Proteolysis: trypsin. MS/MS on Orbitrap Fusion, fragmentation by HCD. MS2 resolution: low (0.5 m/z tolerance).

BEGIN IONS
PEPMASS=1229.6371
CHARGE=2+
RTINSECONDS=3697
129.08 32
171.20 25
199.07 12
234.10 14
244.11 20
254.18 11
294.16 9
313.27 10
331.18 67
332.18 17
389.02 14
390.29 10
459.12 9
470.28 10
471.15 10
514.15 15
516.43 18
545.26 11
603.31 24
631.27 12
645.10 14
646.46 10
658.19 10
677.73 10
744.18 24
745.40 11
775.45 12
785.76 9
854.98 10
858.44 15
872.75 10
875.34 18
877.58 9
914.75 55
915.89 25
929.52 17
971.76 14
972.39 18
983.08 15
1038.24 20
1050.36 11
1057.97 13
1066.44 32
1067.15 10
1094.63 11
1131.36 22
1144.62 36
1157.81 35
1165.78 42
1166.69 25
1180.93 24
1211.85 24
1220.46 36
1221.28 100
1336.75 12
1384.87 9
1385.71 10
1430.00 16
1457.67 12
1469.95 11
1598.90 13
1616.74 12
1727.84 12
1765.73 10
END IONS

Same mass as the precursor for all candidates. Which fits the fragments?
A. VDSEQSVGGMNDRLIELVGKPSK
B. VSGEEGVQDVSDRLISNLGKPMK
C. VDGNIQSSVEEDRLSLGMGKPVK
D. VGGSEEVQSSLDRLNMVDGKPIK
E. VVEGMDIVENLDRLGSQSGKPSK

VVEGMDIVENLDRLGSQSGKPSK, candidate E.

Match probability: 99%
Peaks accounted for:
- 234.10: y2
- 331.18: y3
- 459.12: y4
- 516.43: y5
- 603.31: y6
- 875.34: y9
- 1144.62: y11
- 914.75: y17^2
- 1066.44: y20^2
- 199.07: b2
- 631.27: b6
- 972.39: b9
- 1727.84: b16
- 129.08: y1-18
- 171.20: a2
- 744.18: b7 or y14^2
- 858.44: y9-17 or y16^2
- 1220.46: p-18^2